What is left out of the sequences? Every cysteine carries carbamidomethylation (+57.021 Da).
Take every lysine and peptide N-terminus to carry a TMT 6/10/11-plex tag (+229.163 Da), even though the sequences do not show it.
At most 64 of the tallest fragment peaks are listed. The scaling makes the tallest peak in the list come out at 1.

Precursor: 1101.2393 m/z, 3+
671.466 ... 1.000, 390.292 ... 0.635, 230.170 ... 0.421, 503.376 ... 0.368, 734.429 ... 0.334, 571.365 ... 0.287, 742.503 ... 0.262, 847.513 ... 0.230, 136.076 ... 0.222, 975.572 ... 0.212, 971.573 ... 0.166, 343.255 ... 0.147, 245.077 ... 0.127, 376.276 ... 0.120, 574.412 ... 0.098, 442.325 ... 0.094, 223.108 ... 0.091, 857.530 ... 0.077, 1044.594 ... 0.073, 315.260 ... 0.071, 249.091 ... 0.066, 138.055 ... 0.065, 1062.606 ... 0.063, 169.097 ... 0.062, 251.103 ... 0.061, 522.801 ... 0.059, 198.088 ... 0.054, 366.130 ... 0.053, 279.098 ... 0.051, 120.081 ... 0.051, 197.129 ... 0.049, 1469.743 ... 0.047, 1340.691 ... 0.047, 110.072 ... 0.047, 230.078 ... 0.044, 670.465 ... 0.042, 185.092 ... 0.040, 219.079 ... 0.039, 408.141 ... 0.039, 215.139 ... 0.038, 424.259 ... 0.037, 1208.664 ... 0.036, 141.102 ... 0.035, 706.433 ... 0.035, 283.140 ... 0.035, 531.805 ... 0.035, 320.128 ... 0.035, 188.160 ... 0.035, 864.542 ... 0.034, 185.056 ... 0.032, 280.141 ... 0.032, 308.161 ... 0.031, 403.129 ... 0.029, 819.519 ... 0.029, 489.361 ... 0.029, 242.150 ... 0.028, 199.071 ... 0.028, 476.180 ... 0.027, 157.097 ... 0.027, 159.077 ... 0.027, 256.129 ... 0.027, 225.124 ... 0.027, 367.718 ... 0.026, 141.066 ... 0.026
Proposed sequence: none found
Precursor neutral mass: 3300.696 Da

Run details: The biological source of the sample is Mus musculus. Sample conditions: strain: C57BL/6 background; material: tibialis anterior muscle; health: mixed: healthy and Duchenne muscular dystrophy models; time: 80 weeks of age; multiplexed genotypes: wild type, mdx, mdx52 (3 mice each); fraction: IEF fraction 22. The proteins were cleaved with trypsin. The spectra come from Q Exactive, and fragmentation was by HCD.